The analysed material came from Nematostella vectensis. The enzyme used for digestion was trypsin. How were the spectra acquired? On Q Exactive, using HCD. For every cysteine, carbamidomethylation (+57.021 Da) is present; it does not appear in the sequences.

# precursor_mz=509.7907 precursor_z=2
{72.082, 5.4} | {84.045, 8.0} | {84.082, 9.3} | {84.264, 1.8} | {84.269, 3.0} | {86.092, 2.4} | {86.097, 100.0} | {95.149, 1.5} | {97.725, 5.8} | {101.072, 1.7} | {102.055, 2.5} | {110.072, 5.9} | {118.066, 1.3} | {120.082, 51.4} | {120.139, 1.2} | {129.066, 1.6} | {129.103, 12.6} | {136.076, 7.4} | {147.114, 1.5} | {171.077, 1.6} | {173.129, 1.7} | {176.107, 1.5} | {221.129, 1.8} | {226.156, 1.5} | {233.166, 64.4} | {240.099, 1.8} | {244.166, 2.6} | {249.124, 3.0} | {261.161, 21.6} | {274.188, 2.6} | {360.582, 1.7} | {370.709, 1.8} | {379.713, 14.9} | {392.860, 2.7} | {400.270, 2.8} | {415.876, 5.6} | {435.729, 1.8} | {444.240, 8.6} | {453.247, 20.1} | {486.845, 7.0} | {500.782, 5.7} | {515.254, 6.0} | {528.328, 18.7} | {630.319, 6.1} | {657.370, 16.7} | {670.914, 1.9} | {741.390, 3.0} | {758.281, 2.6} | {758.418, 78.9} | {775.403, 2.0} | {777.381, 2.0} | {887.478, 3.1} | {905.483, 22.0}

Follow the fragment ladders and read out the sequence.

Converting the precursor at m/z 509.7907 (2+) to neutral mass gives 1017.567 Da.

The y ions, taken from the C-terminus, build up from water plus a proton (19.018):
y1 147.114: +128.096 = K
y2 244.166: +97.052 = P
y3 400.270: +156.104 = R
y4 528.328: +128.058 = Q
y5 657.370: +129.042 = E
y6 758.418: +101.048 = T
y7 905.483: +147.065 = F
Difference between MH+ and the last y ion: 113.09 = L/I

matched_peptide = IFTEQRPK; calculated_mass = 1017.561 Da. The mass differences alone cannot distinguish L from I.

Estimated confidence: near certain
Ion assignments:
m/z 86.10: immonium L/I
m/z 758.42: y6
m/z 233.17: a2
m/z 120.08: immonium F
m/z 905.48: y7
m/z 261.16: b2
m/z 453.25: y7++
m/z 528.33: y4
m/z 657.37: y5
m/z 379.71: y6++
m/z 129.10: y1-H2O
m/z 84.08: immonium K-NH3
m/z 444.24: y7-H2O++
m/z 84.05: immonium E-H2O
m/z 500.78: prec-H2O++
m/z 887.48: y7-H2O
m/z 249.12: int. FT
m/z 741.39: y6-NH3
m/z 400.27: y3
m/z 244.17: y2
m/z 102.06: immonium E
m/z 221.13: int. FT-CO
m/z 370.71: y6-H2O++
m/z 101.07: immonium Q
m/z 147.11: y1
m/z 226.16: y2-H2O